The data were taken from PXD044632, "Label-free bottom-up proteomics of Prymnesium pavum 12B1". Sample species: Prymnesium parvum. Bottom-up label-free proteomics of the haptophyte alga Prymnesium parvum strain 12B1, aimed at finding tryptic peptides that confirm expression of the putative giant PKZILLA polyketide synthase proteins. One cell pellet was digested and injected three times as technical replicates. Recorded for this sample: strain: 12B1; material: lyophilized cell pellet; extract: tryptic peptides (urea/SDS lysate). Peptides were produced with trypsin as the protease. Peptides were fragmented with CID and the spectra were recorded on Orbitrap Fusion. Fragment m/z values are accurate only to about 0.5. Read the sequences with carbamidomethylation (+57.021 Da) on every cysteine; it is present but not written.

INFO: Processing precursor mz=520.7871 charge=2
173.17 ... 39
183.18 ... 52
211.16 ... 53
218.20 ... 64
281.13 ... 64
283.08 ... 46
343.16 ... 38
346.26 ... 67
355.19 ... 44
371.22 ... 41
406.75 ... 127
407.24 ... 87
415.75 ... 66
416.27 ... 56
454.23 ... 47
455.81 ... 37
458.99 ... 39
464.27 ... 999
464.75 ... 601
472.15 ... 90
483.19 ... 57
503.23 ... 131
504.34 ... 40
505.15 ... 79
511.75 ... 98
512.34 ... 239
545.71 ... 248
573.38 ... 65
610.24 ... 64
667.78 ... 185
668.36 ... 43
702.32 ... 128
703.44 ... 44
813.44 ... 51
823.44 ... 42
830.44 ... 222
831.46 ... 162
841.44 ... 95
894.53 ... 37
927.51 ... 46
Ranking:
* LPQENLQAK, probability 99%
Elemental formula: C45H77N13O15; Precursor mass error: -6.3 ppm; Share of listed intensity explained: 46%; Protein match: glutamine--tRNA ligase (AB1Y20_008785, A0AB34ITD5); Position in protein: 99-107; Protein's organism: Prymnesium parvum; Measured neutral mass: 1039.560 Da
Matched peaks:
* 464.27 = y8++
* 830.44 = y7+
* 702.32 = y6+
* 406.75 = y7-H2O++
* 511.75 = parent-H2O++
* 346.26 = y3+
* 415.75 = y7++
* 573.38 = y5+
* 218.20 = y2+
* 211.16 = b2+
* 183.18 = a2+
* 813.44 = y7-NH3+
* 927.51 = y8+
* 703.44 = y6+ iso1
* 823.44 = b7+
* 894.53 = b8+